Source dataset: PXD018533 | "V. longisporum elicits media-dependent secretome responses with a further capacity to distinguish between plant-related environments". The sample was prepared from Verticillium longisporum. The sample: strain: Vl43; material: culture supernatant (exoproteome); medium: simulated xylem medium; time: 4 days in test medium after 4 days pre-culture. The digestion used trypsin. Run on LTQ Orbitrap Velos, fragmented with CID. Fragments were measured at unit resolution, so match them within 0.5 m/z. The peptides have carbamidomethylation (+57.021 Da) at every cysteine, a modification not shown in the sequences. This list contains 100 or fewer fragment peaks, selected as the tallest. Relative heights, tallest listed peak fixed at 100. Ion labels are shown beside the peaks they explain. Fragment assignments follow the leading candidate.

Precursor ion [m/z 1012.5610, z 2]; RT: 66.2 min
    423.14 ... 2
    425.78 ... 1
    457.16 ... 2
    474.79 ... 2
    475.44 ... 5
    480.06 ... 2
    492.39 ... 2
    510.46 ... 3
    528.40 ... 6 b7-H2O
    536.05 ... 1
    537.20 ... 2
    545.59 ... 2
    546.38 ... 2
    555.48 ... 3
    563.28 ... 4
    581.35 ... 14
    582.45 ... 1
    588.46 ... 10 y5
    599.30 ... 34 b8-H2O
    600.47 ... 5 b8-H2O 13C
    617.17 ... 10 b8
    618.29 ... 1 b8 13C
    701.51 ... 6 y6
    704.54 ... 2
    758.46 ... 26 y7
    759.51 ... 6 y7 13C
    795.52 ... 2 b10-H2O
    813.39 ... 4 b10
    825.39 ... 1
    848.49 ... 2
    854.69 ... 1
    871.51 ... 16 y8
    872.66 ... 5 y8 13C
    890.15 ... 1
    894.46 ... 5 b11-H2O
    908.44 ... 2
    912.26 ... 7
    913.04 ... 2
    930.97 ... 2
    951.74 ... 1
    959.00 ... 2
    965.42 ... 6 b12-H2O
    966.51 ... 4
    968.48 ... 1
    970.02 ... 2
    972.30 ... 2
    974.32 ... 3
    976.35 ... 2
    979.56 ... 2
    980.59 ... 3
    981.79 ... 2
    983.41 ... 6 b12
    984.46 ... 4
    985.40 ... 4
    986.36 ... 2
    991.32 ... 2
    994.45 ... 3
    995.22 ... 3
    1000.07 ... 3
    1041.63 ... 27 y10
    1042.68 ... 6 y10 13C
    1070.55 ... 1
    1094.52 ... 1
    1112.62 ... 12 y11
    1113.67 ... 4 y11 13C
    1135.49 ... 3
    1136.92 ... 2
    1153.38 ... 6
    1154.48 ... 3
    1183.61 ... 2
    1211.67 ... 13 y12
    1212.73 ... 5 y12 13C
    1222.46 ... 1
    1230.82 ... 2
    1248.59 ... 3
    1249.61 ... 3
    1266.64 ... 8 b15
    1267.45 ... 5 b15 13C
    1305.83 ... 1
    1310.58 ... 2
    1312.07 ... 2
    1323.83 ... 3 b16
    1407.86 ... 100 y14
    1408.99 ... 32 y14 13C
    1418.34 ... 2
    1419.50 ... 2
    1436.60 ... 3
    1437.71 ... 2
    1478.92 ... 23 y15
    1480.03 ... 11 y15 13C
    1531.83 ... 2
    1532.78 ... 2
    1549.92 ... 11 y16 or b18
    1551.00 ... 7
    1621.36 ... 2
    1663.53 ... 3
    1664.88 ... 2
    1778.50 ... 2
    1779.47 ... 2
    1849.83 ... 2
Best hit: TGGTSAAAPVVAGIIGLLNDAR - near certain
Modified residues: none; Chemical formula: C87H150N26O29; Share of listed intensity explained: 70%; Cleavages seen: 9 of 21; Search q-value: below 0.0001; Order not shown by the fragments: T1-A7, P9-V10, G13-I14, L18-R22